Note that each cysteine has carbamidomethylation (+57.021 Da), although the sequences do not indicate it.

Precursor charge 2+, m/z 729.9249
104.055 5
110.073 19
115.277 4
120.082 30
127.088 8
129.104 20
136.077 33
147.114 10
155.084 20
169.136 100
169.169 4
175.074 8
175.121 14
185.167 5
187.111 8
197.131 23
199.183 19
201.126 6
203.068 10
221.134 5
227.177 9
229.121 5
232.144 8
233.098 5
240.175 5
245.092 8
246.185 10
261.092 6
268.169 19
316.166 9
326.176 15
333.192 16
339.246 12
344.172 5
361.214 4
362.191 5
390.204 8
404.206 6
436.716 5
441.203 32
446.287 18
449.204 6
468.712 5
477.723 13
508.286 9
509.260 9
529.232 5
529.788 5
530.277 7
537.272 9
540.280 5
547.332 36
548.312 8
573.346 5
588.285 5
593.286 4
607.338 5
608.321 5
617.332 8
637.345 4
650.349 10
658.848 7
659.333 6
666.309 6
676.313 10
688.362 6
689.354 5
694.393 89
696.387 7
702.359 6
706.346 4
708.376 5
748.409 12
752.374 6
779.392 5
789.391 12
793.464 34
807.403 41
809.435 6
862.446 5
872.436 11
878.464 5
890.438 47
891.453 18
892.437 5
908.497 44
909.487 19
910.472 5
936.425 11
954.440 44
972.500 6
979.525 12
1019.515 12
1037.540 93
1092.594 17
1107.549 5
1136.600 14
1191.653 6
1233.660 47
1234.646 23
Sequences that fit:
1. GPLVLTEVLFNEK (prob. 0.90)
Modifications: none
Chemical formula: C68H111N15O20
Intensity explained: 13%
Source protein: Eukaryotic translation initiation factor 5 (EIF5, P55010)
Measured neutral mass: 1457.835 Da
Order not fixed by the main ion series: G1-P2, E7-V8, N11-E12
Peaks accounted for: 120.082 -> Imm-F; 127.088 -> a2; 129.104 -> y1-H2O; 147.114 -> y1; 155.084 -> b2; 240.175 -> a3; 268.169 -> b3; 390.204 -> y3; 537.272 -> y4; 650.349 -> y5; 878.464 -> y7; 979.525 -> y8; 1092.594 -> y9; 1191.653 -> y10

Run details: Origin (species): Homo sapiens. Experimental condition: strain: HK-2; material: cells; treatment: sodium oxalate. Protein cleavage by trypsin. Fragment spectra were generated by HCD and measured on Q Exactive.